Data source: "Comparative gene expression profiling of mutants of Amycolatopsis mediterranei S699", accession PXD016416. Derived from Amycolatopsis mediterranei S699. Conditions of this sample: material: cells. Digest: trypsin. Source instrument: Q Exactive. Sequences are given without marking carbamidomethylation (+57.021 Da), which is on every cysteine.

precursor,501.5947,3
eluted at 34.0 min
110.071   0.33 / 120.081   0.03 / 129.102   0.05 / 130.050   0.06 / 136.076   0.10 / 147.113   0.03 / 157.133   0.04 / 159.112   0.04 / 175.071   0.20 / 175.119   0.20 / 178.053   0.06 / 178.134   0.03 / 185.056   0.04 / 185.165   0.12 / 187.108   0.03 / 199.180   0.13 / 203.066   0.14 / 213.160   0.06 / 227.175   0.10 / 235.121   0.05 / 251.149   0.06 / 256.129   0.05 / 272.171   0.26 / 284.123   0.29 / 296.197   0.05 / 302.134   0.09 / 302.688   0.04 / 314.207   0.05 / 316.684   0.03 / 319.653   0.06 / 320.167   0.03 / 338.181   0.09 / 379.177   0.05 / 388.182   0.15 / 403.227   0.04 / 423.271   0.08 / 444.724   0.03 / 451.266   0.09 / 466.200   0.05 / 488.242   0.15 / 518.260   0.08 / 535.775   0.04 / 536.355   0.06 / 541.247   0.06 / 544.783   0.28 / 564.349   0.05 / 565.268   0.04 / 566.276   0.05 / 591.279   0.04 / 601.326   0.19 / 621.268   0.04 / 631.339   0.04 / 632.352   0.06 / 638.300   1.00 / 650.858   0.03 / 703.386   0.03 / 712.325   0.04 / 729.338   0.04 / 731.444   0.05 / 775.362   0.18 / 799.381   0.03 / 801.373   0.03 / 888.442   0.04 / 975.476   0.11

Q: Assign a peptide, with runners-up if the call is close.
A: DSVILSLHPHNDR (confidence 99%)

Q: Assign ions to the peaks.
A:
* 110.071 = imm. H
* 159.112 = internal SV-CO
* 175.071 = a2
* 175.119 = y1
* 185.056 = b2-H2O
* 185.165 = internal VI-CO
* 187.108 = internal SV
* 199.180 = internal IL-CO
* 203.066 = b2
* 213.160 = internal VI
* 227.175 = internal IL
* 251.149 = internal LH
* 284.123 = b3-H2O
* 296.197 = internal ILS-H2O
* 302.134 = b3
* 314.207 = internal ILS
* 319.653 = y5²⁺
* 338.181 = internal SLH
* 379.177 = y6-H2O²⁺
* 388.182 = y6²⁺
* 444.724 = y7²⁺
* 451.266 = internal LSLH
* 488.242 = y8²⁺
* 535.775 = y9-H2O²⁺
* 541.247 = y4
* 544.783 = y9²⁺
* 601.326 = y10²⁺
* 621.268 = y5-NH3
* 638.300 = y5
* 650.858 = y11²⁺
* 775.362 = y6
* 888.442 = y7
* 975.476 = y8
Likely also present: AADHAVYAALDANAK (3+), giving y1 147.113, y4 403.227, b5 466.200, y5 518.260, b6 565.268, y6 631.339